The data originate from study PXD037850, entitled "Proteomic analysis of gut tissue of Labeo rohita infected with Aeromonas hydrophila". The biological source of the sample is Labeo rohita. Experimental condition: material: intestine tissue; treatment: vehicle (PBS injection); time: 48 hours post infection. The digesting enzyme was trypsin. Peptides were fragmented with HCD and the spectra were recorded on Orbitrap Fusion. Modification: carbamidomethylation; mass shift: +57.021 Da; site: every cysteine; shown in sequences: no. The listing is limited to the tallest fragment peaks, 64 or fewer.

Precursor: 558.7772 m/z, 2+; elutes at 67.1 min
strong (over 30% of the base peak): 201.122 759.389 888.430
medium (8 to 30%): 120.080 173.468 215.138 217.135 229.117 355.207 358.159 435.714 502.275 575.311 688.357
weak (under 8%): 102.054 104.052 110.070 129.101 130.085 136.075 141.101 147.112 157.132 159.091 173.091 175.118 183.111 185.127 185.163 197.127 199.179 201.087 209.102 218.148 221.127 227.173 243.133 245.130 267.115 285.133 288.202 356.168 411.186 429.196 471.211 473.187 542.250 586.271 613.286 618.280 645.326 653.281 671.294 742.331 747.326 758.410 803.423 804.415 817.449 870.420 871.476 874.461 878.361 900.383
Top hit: DLEAWFHAK
Est. probability: 0.99
Modifications: none
Monoisotopic mass: 1115.5400 Da
Error: -0.1 ppm
Share of listed intensity explained: 73%
Backbone bonds with an ion: 7 of 8
Protein match: Type I cytoskeletal 13-like protein (ROHU_035635, A0A498LA53)
Residues: 267-275
Neutral mass: 1115.540 Da
Residues the ladder does not order: D1-L2
Peak assignments: {"E immonium": 102.054, "H immonium": 110.070, "F immonium": 120.080, "y1-H2O": 129.101, "y1-NH3": 130.085, "y1": 147.112, "W immonium": 159.091, "int EA-CO": 173.091, "int EA": 201.087, "a2": 201.122, "int HA": 209.102, "int LE-CO": 215.138, "y2": 218.148, "b2": 229.117, "int LE": 243.133, "int FH": 285.133, "y3": 355.207, "int FHA": 356.168, "b3": 358.159, "b4-H2O": 411.186, "b4": 429.196, "y7-H2O(2+)": 435.714, "int WFH": 471.211, "y4": 502.275, "int AWFH": 542.250, "y5": 688.357, "y6": 759.389, "y7-H2O": 870.420, "y7": 888.430}